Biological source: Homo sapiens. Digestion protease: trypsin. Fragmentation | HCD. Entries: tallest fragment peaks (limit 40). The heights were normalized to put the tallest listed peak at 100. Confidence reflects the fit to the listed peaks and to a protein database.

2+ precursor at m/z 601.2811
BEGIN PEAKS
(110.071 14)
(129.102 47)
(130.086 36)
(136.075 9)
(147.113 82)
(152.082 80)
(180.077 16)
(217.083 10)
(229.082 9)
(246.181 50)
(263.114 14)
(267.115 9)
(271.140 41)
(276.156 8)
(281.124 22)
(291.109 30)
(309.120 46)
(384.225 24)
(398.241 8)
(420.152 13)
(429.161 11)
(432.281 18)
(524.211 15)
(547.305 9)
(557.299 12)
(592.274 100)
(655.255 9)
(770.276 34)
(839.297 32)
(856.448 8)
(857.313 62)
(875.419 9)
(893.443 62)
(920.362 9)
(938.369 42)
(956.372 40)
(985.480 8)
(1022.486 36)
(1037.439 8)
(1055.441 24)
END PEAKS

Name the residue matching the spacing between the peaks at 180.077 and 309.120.
The gap is 129.043, which matches glutamate (E), residue mass 129.043.

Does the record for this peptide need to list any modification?
Reportable modification: yes; acetylation on the N-terminus.

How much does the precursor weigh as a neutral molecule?
Neutral mass = 2 × (m/z − 1.00728) = 1200.548 Da.

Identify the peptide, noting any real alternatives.
1) (ac)-HESQMDSVVK (confidence 99%)

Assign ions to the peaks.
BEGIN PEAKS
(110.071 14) immonium H
(129.102 47) y1-H2O
(130.086 36) y1-NH3
(136.075 9) ?
(147.113 82) y1
(152.082 80) a1
(180.077 16) b1
(217.083 10) internal ES
(229.082 9) ?
(246.181 50) y2
(263.114 14) ?
(267.115 9) ?
(271.140 41) ?
(276.156 8) ?
(281.124 22) a2
(291.109 30) b2-H2O
(309.120 46) b2
(384.225 24) ?
(398.241 8) ?
(420.152 13) b7-H2O++
(429.161 11) b7++
(432.281 18) y4
(524.211 15) b4
(547.305 9) y5
(557.299 12) ?
(592.274 100) p-H2O++
(655.255 9) b5
(770.276 34) b6
(839.297 32) b7-H2O
(856.448 8) ?
(857.313 62) b7
(875.419 9) y8-H2O
(893.443 62) y8
(920.362 9) ?
(938.369 42) b8-H2O
(956.372 40) b8
(985.480 8) ?
(1022.486 36) y9
(1037.439 8) b9-H2O
(1055.441 24) b9
END PEAKS

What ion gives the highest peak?
Identity of m/z 592.274: p-H2O++ - the whole peptide after loss of water.